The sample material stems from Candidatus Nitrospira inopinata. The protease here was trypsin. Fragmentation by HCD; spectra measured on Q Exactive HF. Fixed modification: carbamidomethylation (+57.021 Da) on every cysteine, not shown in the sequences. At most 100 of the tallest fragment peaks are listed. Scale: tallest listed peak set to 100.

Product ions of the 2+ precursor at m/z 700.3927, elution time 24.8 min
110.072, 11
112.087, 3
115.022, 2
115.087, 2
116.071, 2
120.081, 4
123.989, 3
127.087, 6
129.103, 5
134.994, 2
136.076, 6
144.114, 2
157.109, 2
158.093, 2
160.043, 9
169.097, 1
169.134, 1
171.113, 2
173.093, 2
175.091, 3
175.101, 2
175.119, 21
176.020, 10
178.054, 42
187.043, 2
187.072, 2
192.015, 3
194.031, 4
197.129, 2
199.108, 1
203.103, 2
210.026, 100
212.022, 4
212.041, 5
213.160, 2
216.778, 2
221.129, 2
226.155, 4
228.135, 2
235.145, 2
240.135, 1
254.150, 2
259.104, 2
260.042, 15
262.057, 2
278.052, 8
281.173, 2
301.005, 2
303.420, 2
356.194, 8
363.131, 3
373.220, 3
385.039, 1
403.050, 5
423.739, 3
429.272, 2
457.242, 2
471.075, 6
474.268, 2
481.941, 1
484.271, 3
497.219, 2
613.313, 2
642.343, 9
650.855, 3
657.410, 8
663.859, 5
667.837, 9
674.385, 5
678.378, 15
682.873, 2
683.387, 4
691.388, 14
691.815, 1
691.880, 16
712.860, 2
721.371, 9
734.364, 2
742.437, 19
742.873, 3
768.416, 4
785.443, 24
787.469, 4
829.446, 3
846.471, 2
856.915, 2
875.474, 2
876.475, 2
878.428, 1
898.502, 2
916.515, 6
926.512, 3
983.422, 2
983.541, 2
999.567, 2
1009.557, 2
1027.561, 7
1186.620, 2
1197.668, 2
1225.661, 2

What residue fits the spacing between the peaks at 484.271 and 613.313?
Peak-to-peak difference 129.042; matches glutamate (E), residue mass 129.043.

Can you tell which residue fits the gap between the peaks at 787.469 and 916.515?
Spacing 129.046 -> glutamate (E), residue mass 129.043.

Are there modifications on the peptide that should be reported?
No.

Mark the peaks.
175.119 = y1, 691.880 = precursor-NH3++, 691.388 = precursor-H2O++, 642.343 = y11-NH3++, 356.194 = y3-NH3, 1027.561 = b9, 916.515 = y8, 674.385 = y6, 787.469 = y7, 112.087 = R-NH3 immonium, 650.855 = y11++, 373.220 = y3, 926.512 = b8, 484.271 = b4, 1225.661 = b11, 197.129 = b2, 158.093 = y1-NH3, 1186.620 = y10-NH3, 1197.668 = a11, 474.268 = y4, 898.502 = y8-H2O, 1009.557 = b9-H2O, 613.313 = b5, 999.567 = a9, 457.242 = y4-NH3, 157.109 = y1-H2O, 169.134 = a2

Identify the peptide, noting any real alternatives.
VPMREISLTPTR (confident)

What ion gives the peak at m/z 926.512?
The ion b8 accounts for m/z 926.512: the first 8 residues (VPMREISL), charge 1+.